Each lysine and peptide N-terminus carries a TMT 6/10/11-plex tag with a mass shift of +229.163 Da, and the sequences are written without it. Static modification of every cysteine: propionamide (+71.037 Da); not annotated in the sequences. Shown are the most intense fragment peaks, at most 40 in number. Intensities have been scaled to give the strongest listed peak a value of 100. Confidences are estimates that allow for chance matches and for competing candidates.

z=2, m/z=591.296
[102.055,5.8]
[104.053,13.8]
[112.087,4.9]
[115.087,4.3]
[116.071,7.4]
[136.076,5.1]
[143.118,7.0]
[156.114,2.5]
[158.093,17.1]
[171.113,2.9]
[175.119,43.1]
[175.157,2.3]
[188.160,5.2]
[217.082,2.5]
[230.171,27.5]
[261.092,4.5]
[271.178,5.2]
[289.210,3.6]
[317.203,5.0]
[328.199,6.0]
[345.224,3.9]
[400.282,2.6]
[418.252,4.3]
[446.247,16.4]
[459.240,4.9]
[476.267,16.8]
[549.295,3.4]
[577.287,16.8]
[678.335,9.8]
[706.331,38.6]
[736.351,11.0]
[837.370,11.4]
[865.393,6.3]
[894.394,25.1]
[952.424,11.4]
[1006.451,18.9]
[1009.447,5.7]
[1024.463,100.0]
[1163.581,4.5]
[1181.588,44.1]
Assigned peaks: 175.119 -> y1 | 345.224 -> y3 | 476.267 -> y4 | 736.351 -> y6 | 865.393 -> y7 | 317.203 -> b1 | 446.247 -> b2 | 577.287 -> b3 | 706.331 -> b4 | 837.370 -> b5 | 894.394 -> b6 | 158.093 -> y1-NH3 | 271.178 -> y2-NH3 | 328.199 -> y3-NH3 | 459.240 -> y4-NH3 | 289.210 -> a1 | 418.252 -> a2 | 549.295 -> a3 | 678.335 -> a4 | 1181.588 -> p | 143.118 -> int GL-CO | 171.113 -> int GL | 261.092 -> int EM | 102.055 -> imm E | 104.053 -> imm M | 112.087 -> imm R-NH3 | 230.171 -> tag ion
Assignment: SEMEMGLR [0.99]
Mods: only the fixed ones; Elemental formula: C45[13C]4H85N12[15N]O16S2; Intensity explained: 68%; Order taken from the database: none

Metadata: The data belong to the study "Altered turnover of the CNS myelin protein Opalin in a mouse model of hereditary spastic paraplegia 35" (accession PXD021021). The sample comes from Mus musculus. Proteolysis was carried out with trypsin. Instrument for these spectra: LTQ Orbitrap Velos. The software merged each recognised isotope cluster into one peak at charge 1.